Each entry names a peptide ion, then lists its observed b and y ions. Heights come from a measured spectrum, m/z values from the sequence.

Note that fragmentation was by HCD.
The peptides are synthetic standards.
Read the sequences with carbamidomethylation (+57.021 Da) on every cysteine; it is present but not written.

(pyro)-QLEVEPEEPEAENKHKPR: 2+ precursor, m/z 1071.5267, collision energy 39
175.119	12	y1+
225.123	37	b2+
272.172	46	y2+
354.166	77	b3+
400.267	22	y3+
453.234	14	b4+
537.326	27	y4+
603.323	22	y10++
665.421	13	y5+
779.464	18	y6+
780.892	8	y13++
908.506	14	y7+
979.543	30	y8+
1108.586	9	y9+
1205.639	100	y10+
1334.681	20	y11+
1463.724	6	y12+
1560.776	51	y13+
1689.819	7	y14+

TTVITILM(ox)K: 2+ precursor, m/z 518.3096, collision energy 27
147.113	17	y1+
203.103	56	b2+
294.148	20	y2+
302.171	30	b3+
367.728	4	y6++
407.232	24	y3+
415.255	11	b4+
417.262	5	y7++
516.303	4	b5+
520.316	19	y4+
621.364	100	y5+
734.448	97	y6+
833.516	74	y7+
934.564	4	y8+

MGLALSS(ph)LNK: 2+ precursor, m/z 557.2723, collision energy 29
147.113	17	y1+
189.069	95	b2+
261.156	14	y2+
302.153	91	b3+
371.181	5	y6++
373.190	39	b4+
374.240	11	y3+
463.241	6	y8++
486.274	6	b5+
541.238	10	y4+
628.270	32	y5+
741.354	64	y6+
812.391	100	y7+
925.475	17	y8+
982.497	65	y9+

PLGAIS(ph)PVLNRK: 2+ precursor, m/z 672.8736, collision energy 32
147.113	21	y1+
211.144	39	b2+
268.166	45	b3+
303.214	4	y2+
339.203	69	b4+
417.257	15	y3+
452.287	13	b5+
530.341	18	y4+
567.805	15	y10++
726.462	100	y6+
893.460	17	y7+
1006.544	8	y8+
1134.603	19	y10+
1247.687	5	y11+

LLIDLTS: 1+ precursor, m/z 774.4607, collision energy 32
207.098	17	y2+
227.175	100	b2+
320.182	3	y3+
340.259	11	b3+
435.209	2	y4+
455.286	87	b4+
548.293	2	y5+
568.370	6	b5+
669.418	5	b6+

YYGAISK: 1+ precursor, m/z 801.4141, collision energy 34
147.113	10	y1+
234.145	41	y2+
327.134	27	b2+
347.229	30	y3+
384.155	100	b3+
418.266	10	y4+
455.193	61	b4+
475.287	31	y5+
568.277	7	b5+
638.351	12	y6+
655.309	2	b6+

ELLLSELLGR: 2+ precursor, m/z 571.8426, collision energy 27
175.119	1	y1+
232.140	14	y2+
243.134	40	b2+
345.224	10	y3+
356.218	25	b3+
394.237	4	y7++
450.779	4	y8++
458.309	13	y4+
469.302	3	b4+
556.334	2	b5+
587.351	20	y5+
674.383	100	y6+
685.377	1	b6+
787.467	55	y7+
798.461	1	b7+
900.551	35	y8+

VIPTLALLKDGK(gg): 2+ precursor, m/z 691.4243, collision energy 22
213.160	5	b2+
433.204	2	y3+
524.344	2	b5+
561.299	5	y4+
585.348	100	y10++
595.381	3	b6+
641.890	1	y11++
674.383	5	y5+
708.465	3	b7+
787.467	4	y6+
821.549	3	b8+
858.504	6	y7+
971.588	2	y8+
1169.689	10	y10+

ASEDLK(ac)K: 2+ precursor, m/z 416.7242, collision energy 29
147.113	50	y1+
159.076	58	b2+
317.218	72	y2+
381.206	19	y6++
430.302	30	y3+
545.329	90	y4+
674.372	100	y5+
761.404	66	y6+

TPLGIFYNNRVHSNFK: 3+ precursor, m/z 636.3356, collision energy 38
147.113	100	y1+
199.108	62	b2+
294.181	62	y2+
312.192	11	b3+
369.213	17	b4+
408.224	20	y3+
495.256	48	y4+
558.289	12	y9++
632.315	17	y5+
639.821	23	y10++
713.355	51	y11++
731.383	11	y6+
769.897	10	y12++
798.408	67	y13++
854.950	36	y14++
1001.528	15	y8+
1115.570	20	y9+
1278.634	20	y10+
1425.702	17	y11+